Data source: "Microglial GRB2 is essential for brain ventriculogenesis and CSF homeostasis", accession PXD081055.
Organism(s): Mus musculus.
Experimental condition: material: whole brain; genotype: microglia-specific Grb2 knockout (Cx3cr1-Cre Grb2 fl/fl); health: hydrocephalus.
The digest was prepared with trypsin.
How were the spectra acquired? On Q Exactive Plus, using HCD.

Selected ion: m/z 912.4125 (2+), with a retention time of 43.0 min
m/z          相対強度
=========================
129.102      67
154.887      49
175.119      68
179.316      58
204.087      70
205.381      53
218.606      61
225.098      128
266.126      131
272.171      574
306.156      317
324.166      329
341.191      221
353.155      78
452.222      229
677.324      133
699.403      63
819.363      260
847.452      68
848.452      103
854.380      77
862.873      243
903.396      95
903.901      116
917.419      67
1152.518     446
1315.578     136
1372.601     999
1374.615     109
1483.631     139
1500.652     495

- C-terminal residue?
  It is arginine (R).

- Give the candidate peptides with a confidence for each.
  {"VSHQGYGSTTEFEEPR": 0.99}

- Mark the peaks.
  175.119 is y1, 272.171 is y2, 677.324 is y5, 1152.518 is y10, 1315.578 is y11, 1372.601 is y12, 1500.652 is y13, 819.363 is y14++, 862.873 is y15++, 324.166 is b3, 452.222 is b4, 917.419 is b9, 1483.631 is y13-NH3, 306.156 is b3-H2O, 903.396 is prec-H2O++, 903.901 is prec-NH3++, 225.098 is internal-SH, 266.126 is internal-HQ, 353.155 is internal-SHQ

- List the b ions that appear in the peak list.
  b3, b4 and b9.